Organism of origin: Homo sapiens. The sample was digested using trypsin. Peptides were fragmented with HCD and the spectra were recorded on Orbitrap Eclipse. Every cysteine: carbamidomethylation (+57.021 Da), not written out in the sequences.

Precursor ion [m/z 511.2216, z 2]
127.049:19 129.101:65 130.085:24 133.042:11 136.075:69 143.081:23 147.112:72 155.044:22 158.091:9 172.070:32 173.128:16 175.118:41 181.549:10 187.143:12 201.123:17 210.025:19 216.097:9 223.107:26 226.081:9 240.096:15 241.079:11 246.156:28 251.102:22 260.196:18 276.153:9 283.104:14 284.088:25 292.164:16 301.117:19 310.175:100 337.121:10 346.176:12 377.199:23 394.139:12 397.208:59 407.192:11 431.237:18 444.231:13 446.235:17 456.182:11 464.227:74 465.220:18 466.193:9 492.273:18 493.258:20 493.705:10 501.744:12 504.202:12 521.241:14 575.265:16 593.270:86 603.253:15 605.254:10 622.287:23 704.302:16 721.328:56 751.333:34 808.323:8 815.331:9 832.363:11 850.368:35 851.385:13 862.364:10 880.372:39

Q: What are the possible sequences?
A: GNEQESMAR
Estimated confidence: 99%
Next best: none found

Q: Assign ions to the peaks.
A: 593.270 [y5+] | 464.227 [y4+] | 721.328 [y6+] | 175.118 [y1+] | 850.368 [y7+] | 172.070 [b2+] | 246.156 [y2+] | 284.088 [b3-NH3+] | 377.199 [y3+] | 155.044 [b2-NH3+] | 301.117 [b3+] | 704.302 [y6-NH3+] | 575.265 [y5-H2O+] | 283.104 [b3-H2O+] | 832.363 [y7-H2O+] | 158.091 [y1-NH3+]
Likely interfering peptide: AAEETNMEK [z=2] - 143.081 [b2+] | 147.112 [y1+] | 276.153 [y2+] | 407.192 [y3+] | 521.241 [y4+] | 622.287 [y5+] | 880.372 [y7+]